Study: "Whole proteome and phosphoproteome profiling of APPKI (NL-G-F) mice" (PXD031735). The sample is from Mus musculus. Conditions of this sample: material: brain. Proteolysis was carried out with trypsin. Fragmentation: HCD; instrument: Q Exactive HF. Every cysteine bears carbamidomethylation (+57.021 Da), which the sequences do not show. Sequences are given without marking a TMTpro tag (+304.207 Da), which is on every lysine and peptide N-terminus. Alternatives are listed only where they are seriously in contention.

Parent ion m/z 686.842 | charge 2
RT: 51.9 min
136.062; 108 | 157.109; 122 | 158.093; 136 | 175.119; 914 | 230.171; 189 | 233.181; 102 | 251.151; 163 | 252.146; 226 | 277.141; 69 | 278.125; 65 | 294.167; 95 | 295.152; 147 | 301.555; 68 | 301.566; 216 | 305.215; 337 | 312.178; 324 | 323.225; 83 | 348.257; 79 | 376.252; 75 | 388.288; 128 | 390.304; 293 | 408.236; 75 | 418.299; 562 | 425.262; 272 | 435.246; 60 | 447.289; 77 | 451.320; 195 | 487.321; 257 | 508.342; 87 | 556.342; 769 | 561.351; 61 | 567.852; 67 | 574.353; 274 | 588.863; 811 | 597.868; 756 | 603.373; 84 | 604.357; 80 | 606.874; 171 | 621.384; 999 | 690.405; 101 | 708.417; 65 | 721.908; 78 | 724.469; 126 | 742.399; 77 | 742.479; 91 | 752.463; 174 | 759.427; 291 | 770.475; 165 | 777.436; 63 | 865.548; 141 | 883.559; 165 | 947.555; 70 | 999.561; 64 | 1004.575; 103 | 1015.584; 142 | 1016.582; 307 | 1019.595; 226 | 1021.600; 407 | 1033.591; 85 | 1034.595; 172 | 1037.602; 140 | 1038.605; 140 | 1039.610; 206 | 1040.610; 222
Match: LS[+79.9663]S[+79.9663]PVLHR
ID confidence: 99%
PTMs: phosphorylation on S2 and phosphorylation on S3 | Share of listed intensity explained: 35% | Residues the ladder does not order: P4-V5
Fragment matches: y1-H2O at 157.109, y1-NH3 at 158.093, y1 at 175.119, y2-H2O at 294.167, y2-NH3 at 295.152, intact tag at 305.215, y2 at 312.178, a1 at 390.304, y3-NH3 at 408.236, b1 at 418.299, y3 at 425.262, b2-H3PO4 at 487.321, y5-NH3 at 604.357, y5 at 621.384, y6-H3PO4 at 690.405